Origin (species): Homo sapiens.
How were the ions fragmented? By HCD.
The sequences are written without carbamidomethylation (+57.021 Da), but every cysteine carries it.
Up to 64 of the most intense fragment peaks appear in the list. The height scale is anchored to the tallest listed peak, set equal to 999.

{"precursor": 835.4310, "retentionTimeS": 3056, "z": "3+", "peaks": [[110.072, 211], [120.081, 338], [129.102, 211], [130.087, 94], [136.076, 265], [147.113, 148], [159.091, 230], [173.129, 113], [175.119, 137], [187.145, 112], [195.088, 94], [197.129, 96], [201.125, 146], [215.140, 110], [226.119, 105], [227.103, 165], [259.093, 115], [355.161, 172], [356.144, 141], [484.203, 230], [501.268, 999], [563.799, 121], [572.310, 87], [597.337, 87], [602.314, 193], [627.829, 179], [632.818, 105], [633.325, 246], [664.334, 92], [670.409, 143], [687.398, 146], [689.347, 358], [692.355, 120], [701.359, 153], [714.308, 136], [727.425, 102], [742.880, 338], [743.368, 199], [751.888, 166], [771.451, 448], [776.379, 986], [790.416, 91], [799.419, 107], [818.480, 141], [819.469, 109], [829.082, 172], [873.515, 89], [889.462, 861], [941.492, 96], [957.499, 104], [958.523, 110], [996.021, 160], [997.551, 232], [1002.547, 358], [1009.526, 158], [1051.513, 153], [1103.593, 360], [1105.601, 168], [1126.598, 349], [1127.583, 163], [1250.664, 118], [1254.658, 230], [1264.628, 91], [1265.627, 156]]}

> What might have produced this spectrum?
[+43.0058]-NGLKITTPEEQFTLISSTPQEK - fairly confident

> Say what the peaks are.
F immonium at 120.081, y1-H2O at 129.102, y1-NH3 at 130.087, y1 at 147.113, int(IS-CO) at 173.129, int(IT-CO) at 187.145, int(IT-H2O) at 197.129, int(IS) at 201.125, int(IT) at 215.140, int(PQ) at 226.119, int(PE) at 227.103, int(EE) at 259.093, int(PQE) at 355.161, int(PEE) at 356.144, int(PEEQ) at 484.203, y4 at 501.268, b10++ at 563.799, y5 at 602.314, b11++ at 627.829, y6 at 689.347, b12-H2O++ at 692.355, b12++ at 701.359, b13-H2O++ at 742.880, b13-NH3++ at 743.368, b13++ at 751.888, y7 at 776.379, b14-H2O++ at 799.419, y8 at 889.462, y9 at 1002.547, y10 at 1103.593, y11 at 1250.664